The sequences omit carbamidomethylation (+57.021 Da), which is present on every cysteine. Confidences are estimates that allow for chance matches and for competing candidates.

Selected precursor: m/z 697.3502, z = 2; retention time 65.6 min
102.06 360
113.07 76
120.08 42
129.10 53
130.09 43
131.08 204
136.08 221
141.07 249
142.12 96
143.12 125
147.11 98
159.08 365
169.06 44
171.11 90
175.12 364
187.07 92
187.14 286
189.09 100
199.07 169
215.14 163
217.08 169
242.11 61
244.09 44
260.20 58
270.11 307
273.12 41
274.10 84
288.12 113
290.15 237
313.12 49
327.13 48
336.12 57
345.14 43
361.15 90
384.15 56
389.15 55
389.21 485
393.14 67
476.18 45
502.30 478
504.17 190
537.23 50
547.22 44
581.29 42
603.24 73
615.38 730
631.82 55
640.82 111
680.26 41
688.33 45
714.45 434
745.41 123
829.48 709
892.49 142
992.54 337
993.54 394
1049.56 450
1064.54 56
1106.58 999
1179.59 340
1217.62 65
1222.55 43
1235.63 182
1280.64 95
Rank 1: ASEGGYDVLIVDR
Estimated confidence: 0.99
PTMs: none; Formula: C60H96N16O22; Mass error: -1.9 ppm; Matched intensity: 72%; Bonds covered: 11 of 12; Source protein: Response regulator transcription factor (F7D13_03820, A0ABX6EF09); Residues: 40-52
What each peak is: 175.12 y1; 290.15 y2; 389.21 y3; 502.30 y4; 615.38 y5; 714.45 y6; 829.48 y7; 992.54 y8; 1049.56 y9; 1106.58 y10; 1235.63 y11; 159.08 b2; 288.12 b3; 345.14 b4; 680.26 b7; 273.12 y2-NH3; 1217.62 y11-H2O; 141.07 b2-H2O; 270.11 b3-H2O; 327.13 b4-H2O; 384.15 b5-H2O; 547.22 b6-H2O; 131.08 a2; 169.06 int(EG-H2O); 187.07 int(EG); 189.09 int(SE-CO); 199.07 int(SE-H2O); 217.08 int(SE); 244.09 int(EGG); 274.10 int(SEG); 336.12 int(GYD); 393.14 int(GGYD); 102.06 imm E; 136.08 imm Y

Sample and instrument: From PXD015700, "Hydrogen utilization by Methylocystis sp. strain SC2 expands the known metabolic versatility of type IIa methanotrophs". The sample was sourced from Methylocystis hydrogenophila. The study tests whether the type IIa methanotroph Methylocystis sp. strain SC2 can use hydrogen together with methane to raise biomass and protein yield. Cultures were grown at different CH4/O2 ratios with or without added H2, and their proteomes were compared by label-free proteomics. Conditions of this sample: strain: SC2; material: cells. The peptides result from digestion with trypsin. Data were collected on Q Exactive.